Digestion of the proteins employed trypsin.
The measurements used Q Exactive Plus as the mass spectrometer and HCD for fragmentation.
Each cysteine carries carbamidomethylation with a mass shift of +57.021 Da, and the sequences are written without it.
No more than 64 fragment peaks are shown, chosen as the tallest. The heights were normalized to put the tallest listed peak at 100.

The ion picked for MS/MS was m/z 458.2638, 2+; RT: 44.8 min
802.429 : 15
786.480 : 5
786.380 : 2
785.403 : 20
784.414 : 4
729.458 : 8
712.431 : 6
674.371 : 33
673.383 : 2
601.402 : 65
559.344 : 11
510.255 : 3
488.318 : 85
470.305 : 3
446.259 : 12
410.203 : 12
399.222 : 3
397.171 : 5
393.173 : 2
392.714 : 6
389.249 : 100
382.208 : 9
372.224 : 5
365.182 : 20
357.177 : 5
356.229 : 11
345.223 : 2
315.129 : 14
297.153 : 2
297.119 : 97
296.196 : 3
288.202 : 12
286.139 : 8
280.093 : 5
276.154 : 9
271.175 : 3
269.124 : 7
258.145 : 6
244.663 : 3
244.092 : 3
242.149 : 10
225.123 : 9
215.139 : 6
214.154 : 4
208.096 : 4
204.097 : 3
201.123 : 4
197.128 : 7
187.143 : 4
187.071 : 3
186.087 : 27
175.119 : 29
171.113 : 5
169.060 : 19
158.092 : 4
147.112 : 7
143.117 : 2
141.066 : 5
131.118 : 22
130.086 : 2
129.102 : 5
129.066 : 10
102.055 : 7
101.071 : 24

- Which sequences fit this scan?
  EGQLVTLR
How sure: probable, 90%

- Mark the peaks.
  101.071 [Imm-Q], 102.055 [a1], 158.092 [y1-NH3], 169.060 [b2-H2O], 175.119 [y1], 186.087 [internal GQ], 187.071 [b2], 187.143 [internal TL-CO], 197.128 [internal TL-H2O], 201.123 [internal VT], 214.154 [internal QL-CO], 215.139 [internal TL], 242.149 [internal QL], 244.663 [y4^2+], 271.175 [y2-NH3], 288.202 [y2], 297.119 [b3-H2O], 315.129 [b3], 356.229 [y6-H2O^2+], 372.224 [y3-NH3], 389.249 [y3], 410.203 [b4-H2O], 470.305 [y4-H2O], 488.318 [y4], 510.255 [b5-NH3], 601.402 [y5], 712.431 [y6-NH3], 729.458 [y6], 786.480 [y7]

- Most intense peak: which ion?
  For m/z 389.249, the assignment is y3: the last 3 residues (TLR), charge 1+.

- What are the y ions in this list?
  y1, y2, y3, y4, y5, y6 and y7.